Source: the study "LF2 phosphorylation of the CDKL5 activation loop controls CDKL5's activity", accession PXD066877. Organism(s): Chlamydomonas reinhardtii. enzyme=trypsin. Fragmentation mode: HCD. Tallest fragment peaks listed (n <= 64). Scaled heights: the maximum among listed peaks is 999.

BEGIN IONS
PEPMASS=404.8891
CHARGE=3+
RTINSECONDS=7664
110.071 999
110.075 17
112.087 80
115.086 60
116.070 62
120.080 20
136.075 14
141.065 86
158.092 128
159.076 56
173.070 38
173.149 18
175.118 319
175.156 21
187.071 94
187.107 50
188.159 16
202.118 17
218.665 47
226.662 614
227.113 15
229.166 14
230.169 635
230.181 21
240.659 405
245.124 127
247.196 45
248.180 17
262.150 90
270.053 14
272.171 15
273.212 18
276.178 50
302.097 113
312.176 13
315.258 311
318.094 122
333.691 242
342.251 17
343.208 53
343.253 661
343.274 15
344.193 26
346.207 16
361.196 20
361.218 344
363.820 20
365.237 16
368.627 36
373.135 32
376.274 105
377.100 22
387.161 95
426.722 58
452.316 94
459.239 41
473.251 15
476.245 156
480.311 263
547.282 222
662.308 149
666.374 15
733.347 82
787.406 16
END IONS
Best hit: (tmt)-IHADADVSR (near certain, 99%)
Modified residues: a TMT 6/10/11-plex tag on the N-terminus | Calculated mass: 1211.6461 Da | Matched intensity: 77% | Bond coverage: 8 of 8 | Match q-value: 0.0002 | Species: Chlamydomonas reinhardtii | Measured neutral mass: 1211.645 Da | Residues the ladder does not order: none
Fragment matches:
| m/z | ion |
|---|---|
| 110.071 | Imm-H |
| 112.087 | Imm-R-NH3 |
| 158.092 | y1-NH3 |
| 159.076 | int. AD-CO |
| 175.118 | y1 |
| 187.071 | int. AD |
| 187.107 | int. VS |
| 230.169 | intact tag |
| 240.659 | b2++ |
| 245.124 | y2-NH3 |
| 262.150 | y2 |
| 276.178 | b3++ |
| 302.097 | int. DAD |
| 315.258 | a1 |
| 333.691 | b4++ |
| 343.208 | y3-H2O |
| 343.253 | b1 |
| 344.193 | y3-NH3 |
| 361.218 | y3 |
| 373.135 | int. ADAD |
| 426.722 | b6++ |
| 452.316 | a2 |
| 476.245 | y4 |
| 480.311 | b2 |
| 547.282 | y5 |
| 662.308 | y6 |
| 666.374 | b4 |
| 733.347 | y7 |